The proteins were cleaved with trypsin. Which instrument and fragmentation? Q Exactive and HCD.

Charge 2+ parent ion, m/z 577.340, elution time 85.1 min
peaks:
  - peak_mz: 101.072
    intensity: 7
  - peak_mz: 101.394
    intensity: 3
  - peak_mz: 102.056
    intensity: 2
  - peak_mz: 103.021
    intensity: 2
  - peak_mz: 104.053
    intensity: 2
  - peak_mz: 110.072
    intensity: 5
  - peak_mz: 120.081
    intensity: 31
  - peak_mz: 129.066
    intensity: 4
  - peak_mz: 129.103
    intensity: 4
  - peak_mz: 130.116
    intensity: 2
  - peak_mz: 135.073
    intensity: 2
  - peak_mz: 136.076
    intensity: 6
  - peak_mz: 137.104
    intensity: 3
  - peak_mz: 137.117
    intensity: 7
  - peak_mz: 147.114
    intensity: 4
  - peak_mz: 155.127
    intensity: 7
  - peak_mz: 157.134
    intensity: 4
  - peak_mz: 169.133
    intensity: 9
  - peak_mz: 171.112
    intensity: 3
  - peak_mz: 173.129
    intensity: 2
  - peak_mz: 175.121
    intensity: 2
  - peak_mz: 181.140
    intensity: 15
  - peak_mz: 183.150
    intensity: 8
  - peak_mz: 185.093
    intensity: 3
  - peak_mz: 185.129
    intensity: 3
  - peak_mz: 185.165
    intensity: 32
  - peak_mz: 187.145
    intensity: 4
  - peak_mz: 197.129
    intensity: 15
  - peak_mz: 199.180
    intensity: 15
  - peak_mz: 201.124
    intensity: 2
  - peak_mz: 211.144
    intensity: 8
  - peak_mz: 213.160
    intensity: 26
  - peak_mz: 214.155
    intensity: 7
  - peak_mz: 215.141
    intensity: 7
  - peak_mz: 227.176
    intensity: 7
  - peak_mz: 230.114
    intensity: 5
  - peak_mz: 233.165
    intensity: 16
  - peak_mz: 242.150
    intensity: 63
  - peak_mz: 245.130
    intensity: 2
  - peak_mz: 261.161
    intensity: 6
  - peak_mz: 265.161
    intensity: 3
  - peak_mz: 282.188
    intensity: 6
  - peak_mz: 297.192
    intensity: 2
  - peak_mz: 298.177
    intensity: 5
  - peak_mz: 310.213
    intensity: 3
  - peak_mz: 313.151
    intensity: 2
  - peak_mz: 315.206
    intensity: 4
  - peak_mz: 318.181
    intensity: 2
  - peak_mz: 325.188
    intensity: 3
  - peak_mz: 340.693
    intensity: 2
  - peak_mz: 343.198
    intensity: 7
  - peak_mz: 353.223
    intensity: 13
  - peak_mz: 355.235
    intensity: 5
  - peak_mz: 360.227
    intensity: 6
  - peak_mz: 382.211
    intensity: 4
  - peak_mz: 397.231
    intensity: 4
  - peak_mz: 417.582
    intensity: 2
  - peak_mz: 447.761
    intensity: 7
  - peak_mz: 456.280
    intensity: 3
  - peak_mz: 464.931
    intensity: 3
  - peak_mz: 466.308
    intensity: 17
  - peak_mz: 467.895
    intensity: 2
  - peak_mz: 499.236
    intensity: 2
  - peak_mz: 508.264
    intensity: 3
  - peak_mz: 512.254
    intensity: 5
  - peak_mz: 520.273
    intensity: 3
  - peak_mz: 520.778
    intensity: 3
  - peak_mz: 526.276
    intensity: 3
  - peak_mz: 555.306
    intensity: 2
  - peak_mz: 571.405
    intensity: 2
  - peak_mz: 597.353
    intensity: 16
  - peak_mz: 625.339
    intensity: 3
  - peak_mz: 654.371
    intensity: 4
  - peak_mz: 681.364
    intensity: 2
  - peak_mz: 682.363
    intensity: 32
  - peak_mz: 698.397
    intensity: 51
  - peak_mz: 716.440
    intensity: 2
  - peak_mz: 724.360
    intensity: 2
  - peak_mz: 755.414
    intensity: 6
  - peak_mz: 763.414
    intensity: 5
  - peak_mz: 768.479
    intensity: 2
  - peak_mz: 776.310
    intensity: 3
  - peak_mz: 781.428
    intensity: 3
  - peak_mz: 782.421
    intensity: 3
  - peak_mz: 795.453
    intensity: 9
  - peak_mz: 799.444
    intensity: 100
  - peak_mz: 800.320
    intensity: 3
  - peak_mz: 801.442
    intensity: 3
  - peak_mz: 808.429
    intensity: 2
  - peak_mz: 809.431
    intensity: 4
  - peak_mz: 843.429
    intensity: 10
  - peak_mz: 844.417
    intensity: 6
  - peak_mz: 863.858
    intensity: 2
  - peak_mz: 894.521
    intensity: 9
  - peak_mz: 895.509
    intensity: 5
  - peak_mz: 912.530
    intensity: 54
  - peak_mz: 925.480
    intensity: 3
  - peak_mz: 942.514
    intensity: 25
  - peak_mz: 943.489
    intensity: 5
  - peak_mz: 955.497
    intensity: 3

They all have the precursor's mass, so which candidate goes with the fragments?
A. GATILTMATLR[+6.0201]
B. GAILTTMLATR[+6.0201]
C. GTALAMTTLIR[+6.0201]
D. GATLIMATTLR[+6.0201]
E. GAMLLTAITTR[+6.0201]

The answer is B, GAILTTMLATR[+6.0201]. Tally of matched b and y ions: 8 for A, 12 for B, 3 for C, 6 for D and 3 for E.

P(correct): 99%
Marked peaks:
y7: 799.444
b3: 242.150
y8: 912.530
y6: 698.397
y4: 466.308
y5: 597.353
int. IL-CO: 199.180
y1: 181.140
int. LT-H2O: 197.129
y3: 353.223
y8-H2O: 894.521
int. IL: 227.176
a2: 101.072
a3: 214.155
y8-H2O^2: 447.761
int. LT: 215.141
y2: 282.188
b4: 355.235
y8-NH3: 895.509
int. AI-CO: 157.134
b2: 129.066
int. LT-CO: 187.145
int. AI: 185.129
y7-H2O: 781.428
b5: 456.280
y2-NH3: 265.161
y7-NH3: 782.421
immonium M: 104.053
int. ML: 245.130
y6-NH3: 681.364
y6-H2O^2: 340.693